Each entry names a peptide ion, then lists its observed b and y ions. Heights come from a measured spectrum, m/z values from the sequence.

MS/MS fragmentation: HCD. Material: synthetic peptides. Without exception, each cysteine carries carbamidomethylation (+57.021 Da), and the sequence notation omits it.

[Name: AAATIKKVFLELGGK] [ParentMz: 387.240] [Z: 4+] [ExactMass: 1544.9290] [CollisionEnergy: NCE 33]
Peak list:
143.081; 450 [b2] | 147.113; 300 [y1] | 187.624; 40 [y4++] | 204.134; 330 [y2] | 214.119; 60 [b3] | 261.156; 999 [y3] |
315.166; 40 [b4] | 374.240; 559 [y4] | 411.264; 10 [y11+++] | 444.947; 60 [y12+++] | 448.275; 30 [b13+++] | 468.626; 70 [y13+++] |
492.305; 40 [y14+++] | 495.803; 40 [y9++] | 503.282; 280 [y5] | 559.850; 150 [y10++] | 616.392; 180 [y11++] | 666.916; 80 [y12++] |
702.435; 30 [y13++] | 763.435; 140 [y7] | 862.503; 130 [y8] | 990.598; 90 [y9] | 1118.693; 20 [y10]
END

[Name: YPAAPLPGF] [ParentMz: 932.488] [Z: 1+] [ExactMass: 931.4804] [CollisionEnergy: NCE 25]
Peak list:
261.123; 30 [b2] | 320.160; 739 [y3] | 332.160; 60 [b3] | 403.198; 200 [b4] | 433.245; 30 [y4] | 500.250; 80 [b5] |
530.297; 480 [y5] | 601.334; 160 [y6] | 613.334; 999 [b6] | 672.372; 20 [y7] | 710.387; 30 [b7] | 767.409; 50 [b8] |
769.424; 70 [y8]
END

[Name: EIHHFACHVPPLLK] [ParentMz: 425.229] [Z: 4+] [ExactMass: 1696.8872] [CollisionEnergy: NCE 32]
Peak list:
147.113; 210 [y1] | 235.670; 50 [y4++] | 260.197; 260 [y2] | 284.197; 509 [y5++] | 373.281; 100 [y3] | 380.193; 70 [b3] |
470.334; 709 [y4] | 516.727; 130 [b8++] | 517.252; 80 [b4] | 566.261; 50 [b9++] | 567.386; 999 [y5] | 664.320; 20 [b5] |
666.455; 20 [y6] | 735.357; 100 [b6] | 895.388; 180 [b7] | 1032.447; 10 [b8]
END